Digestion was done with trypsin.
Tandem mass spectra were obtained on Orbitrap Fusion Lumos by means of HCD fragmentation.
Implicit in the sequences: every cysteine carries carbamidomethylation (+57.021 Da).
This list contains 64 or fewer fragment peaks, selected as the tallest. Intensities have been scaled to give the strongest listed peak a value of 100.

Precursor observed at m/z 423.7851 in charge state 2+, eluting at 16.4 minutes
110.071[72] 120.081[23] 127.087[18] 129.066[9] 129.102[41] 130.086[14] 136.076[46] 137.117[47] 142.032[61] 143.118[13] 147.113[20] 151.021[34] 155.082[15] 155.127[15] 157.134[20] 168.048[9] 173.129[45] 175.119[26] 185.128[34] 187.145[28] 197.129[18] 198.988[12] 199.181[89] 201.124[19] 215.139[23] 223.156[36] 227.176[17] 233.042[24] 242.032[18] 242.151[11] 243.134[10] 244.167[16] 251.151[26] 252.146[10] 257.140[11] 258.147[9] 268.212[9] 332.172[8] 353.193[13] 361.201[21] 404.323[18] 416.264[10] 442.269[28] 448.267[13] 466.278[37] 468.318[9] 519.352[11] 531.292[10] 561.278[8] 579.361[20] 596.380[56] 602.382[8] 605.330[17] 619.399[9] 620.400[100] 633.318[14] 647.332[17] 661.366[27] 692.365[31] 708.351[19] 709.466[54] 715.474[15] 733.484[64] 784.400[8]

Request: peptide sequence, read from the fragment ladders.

Converting the precursor at m/z 423.7851 (2+) to neutral mass gives 845.556 Da.

We read the y series from the C-terminus, starting from water plus a proton (19.018):
y1 155.127: +136.109 = K(+8.01)
y2 268.212: +113.085 = L/I
y3 404.323: +136.111 = K(+8.01)
y4 519.352: +115.029 = D
y5 620.400: +101.048 = T
y6 733.484: +113.084 = L/I
From the last y ion to the intact peptide (MH+): 113.08 = L/I

The b series goes from the N-terminus, and its starting value is a proton (1.007):
b2 227.176: +226.169 = a mass that would fit L/I + L/I
b ion 579.361: +352.185 = unidentified residues
End of the b ladder to MH+ - H2O: 249.19 = unidentified residues

The peptide assignment is ILTDK(+8)LK(+8), for which the calculated mass is 845.556 Da. These steps cannot tell L from I.

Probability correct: 0.99
Annotation:
155.127,y1
268.212,y2
404.323,y3
519.352,y4
620.400,y5
733.484,y6
227.176,b2
579.361,b5
137.117,y1-H2O
602.382,y5-H2O
715.474,y6-H2O
199.181,a2
353.193,internal-TDK(+8)
466.278,internal-LTDK(+8)